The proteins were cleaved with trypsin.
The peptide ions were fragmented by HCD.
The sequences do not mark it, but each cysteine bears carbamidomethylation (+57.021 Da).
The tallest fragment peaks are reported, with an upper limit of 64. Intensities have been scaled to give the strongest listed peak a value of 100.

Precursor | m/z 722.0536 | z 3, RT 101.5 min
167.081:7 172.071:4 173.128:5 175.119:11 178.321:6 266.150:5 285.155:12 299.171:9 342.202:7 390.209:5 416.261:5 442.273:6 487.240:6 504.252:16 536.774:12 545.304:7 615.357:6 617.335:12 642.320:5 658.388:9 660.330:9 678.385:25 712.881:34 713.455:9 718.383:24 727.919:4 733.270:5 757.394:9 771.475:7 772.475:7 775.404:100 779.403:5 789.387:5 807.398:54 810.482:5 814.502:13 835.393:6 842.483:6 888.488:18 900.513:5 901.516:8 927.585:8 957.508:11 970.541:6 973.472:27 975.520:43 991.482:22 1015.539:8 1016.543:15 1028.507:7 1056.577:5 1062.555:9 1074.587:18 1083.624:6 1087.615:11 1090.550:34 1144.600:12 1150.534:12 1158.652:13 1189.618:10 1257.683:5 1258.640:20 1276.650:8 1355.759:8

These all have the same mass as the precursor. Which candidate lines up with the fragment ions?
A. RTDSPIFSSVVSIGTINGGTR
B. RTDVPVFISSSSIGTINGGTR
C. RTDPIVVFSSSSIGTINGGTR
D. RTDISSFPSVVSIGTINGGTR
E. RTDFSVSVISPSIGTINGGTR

Candidate D: RTDISSFPSVVSIGTINGGTR. Matched b and y fragment ions: 13 for A, 13 for B, 12 for C, 15 for D and 10 for E.

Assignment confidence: near certain
Ions assigned: 172.071: internal NG, 175.119: y1+, 285.155: internal ING, 390.209: y4+, 487.240: b9-H2O++, 504.252: y5+, 536.774: b10-H2O++, 617.335: y6+, 642.320: b6-H2O+, 660.330: b6+, 718.383: y7+, 757.394: y8-H2O+, 775.404: y8+, 779.403: a7+, 789.387: b7-H2O+, 807.398: b7+, 888.488: y9+, 957.508: y10-H2O+, 973.472: b9-H2O+, 975.520: y10+, 991.482: b9+, 1056.577: y11-H2O+, 1062.555: a10+, 1074.587: y11+, 1090.550: b10+, 1189.618: b11+, 1258.640: b12-H2O+, 1276.650: b12+
Probable second peptide in the scan: QGLQDELLELQR [z=2] - 299.171: b3+, 416.261: y3+, 545.304: y4+, 658.388: y5+, 771.475: y6+, 900.513: y7+, 1015.539: y8+